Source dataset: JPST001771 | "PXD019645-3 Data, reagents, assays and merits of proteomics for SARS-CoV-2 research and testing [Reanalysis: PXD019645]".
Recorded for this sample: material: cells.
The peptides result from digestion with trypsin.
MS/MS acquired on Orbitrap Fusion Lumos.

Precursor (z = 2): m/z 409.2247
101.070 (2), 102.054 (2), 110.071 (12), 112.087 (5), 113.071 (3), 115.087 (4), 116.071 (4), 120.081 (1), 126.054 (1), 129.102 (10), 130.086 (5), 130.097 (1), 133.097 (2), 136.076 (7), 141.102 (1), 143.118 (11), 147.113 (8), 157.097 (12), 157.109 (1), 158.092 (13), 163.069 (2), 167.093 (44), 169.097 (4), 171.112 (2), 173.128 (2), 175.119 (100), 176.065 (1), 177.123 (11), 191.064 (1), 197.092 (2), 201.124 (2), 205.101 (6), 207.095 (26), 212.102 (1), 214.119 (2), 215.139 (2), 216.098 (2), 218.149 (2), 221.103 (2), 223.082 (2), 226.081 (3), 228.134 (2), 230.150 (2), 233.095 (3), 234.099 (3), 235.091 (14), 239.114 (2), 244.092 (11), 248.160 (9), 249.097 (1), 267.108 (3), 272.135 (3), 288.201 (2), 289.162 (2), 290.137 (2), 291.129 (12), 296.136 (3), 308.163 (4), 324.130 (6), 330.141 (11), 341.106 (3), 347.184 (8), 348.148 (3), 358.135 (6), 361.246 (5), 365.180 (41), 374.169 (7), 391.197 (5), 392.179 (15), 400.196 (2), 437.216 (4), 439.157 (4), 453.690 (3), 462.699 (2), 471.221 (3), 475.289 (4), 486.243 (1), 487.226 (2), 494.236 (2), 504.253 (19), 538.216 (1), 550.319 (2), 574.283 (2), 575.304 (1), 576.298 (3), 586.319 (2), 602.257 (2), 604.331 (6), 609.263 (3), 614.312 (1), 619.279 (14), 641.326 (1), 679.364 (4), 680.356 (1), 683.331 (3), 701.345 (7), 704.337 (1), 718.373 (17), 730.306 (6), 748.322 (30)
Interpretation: VNENLTK
Confidence: fairly confident
Formula: C34H60N10O13
Theoretical neutral mass: 816.4341 Da
Measured neutral mass: 816.435 Da
Peak identities: {"immonium E": 102.05, "y1-18": 129.10, "y1-17": 130.09, "y1": 147.11, "b2-17": 197.09, "b2": 214.12, "y2-18": 230.15, "y2": 248.16, "y3": 361.25, "y4": 475.29, "y5-18": 586.32, "y5": 604.33, "y6-17": 701.35, "y6": 718.37}